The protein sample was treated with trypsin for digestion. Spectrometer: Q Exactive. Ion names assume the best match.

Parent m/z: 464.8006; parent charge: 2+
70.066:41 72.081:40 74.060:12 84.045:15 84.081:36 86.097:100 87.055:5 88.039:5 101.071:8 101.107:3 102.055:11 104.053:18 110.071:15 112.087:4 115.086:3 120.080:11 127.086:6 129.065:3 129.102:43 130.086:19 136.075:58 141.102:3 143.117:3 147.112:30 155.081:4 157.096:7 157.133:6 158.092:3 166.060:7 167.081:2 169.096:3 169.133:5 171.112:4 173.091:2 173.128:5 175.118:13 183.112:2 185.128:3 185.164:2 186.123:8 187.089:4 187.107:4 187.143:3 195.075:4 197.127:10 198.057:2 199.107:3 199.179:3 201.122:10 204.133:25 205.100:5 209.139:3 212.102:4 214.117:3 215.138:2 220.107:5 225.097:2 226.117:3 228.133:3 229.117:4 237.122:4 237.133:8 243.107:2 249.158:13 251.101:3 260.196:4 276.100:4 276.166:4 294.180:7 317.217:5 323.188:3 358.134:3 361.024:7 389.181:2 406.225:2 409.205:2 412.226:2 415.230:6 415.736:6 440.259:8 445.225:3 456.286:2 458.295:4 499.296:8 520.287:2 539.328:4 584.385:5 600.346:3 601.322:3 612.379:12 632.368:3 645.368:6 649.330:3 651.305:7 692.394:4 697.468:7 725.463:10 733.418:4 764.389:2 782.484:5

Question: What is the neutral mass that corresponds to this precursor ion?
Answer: Neutral mass: 927.587 Da; formula: (m/z − 1.00728) × 2.

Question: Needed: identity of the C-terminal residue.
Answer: Lysine (K)

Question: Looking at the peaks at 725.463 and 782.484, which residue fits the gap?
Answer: The match is glycine (G): gap 57.021, residue mass 57.021.

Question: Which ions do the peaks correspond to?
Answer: {"147.112": "y1 +K", "204.133": "y2 +G", "317.217": "y3 +L", "499.296": "b4", "612.379": "b5 +L", "725.463": "b6 +L", "782.484": "b7 +G", "129.102": "y1-18", "130.086": "y1-17", "186.123": "y2-18", "187.107": "y2-17", "584.385": "a5", "697.468": "a6", "456.286": "p-17^2+", "74.060": "Imm-T", "84.045": "Imm-Q-17", "84.081": "Imm-K-17", "86.097": "Imm-L/I", "101.071": "Imm-Q", "101.107": "Imm-K", "112.087": "Imm-R-17"}

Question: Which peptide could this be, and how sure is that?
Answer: RLQTLLGK (0.95)

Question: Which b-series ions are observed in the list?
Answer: b4, b5, b6 and b7.